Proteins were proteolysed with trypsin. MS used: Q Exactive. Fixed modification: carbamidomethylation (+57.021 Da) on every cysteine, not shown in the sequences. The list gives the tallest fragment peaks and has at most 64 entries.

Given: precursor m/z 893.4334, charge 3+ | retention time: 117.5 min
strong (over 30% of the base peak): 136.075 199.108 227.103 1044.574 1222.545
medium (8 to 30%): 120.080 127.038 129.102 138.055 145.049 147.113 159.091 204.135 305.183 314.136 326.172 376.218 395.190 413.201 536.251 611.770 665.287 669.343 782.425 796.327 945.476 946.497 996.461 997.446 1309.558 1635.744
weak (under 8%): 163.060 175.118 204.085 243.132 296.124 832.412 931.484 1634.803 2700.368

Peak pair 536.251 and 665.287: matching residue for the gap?
Difference 129.036, in line with glutamate (E) (residue mass 129.043).

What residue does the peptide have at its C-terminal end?
K = lysine.

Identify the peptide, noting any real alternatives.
{"LGPCLQLYVPEVSPESIMECATGK": 0.99}

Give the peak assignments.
{"129.102": "y1-H2O", "136.075": "imm Y", "147.113": "y1", "199.108": "internal PE-CO", "204.135": "y2", "227.103": "internal PE", "296.124": "internal SPE-H2O", "305.183": "y3", "314.136": "internal SPE", "326.172": "internal VPE", "376.218": "y4", "413.201": "internal PEVS", "536.251": "y5", "611.770": "y11++", "665.287": "y6", "669.343": "b6", "782.425": "b7", "796.327": "y7", "945.476": "b8", "996.461": "y9", "1044.574": "b9", "1222.545": "y11", "1309.558": "y12"}

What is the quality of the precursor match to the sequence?
The deviation from the calculated m/z of 893.4340 is -0.7 ppm.

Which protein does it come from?
Gamma-interferon-inducible lysosomal thiol reductase (Ifi30, Q499T2), residues 156 to 179.